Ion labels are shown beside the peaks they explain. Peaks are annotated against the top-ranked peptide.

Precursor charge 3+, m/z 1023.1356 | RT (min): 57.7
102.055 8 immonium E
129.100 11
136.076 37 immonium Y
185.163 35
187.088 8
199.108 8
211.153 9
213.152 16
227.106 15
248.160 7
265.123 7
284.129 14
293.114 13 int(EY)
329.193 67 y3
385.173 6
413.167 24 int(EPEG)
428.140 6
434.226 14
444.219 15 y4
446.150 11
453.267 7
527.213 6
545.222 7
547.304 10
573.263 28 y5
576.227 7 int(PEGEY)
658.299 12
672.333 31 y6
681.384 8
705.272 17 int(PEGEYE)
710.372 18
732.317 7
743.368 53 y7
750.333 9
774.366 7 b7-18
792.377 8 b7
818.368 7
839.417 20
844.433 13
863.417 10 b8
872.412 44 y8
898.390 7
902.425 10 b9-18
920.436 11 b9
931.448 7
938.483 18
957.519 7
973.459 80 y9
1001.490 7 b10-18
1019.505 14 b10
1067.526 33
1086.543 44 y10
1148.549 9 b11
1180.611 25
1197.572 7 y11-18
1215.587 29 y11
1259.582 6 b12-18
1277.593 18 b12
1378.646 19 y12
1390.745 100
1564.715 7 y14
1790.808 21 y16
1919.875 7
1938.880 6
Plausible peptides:
#1 LGLDETYAGVEEPEGEYELTEAVEDGPR	99%
Mods: none | Precursor mass error: +0.7 ppm | Share of listed intensity explained: 56% | Bonds covered: 17 of 27 | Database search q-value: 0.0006 | Observed mass: 3066.385 Da | Order taken from the database: L1-Y7, P13-E14, G15-E16, G26-R28

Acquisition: Digestion protease: trypsin.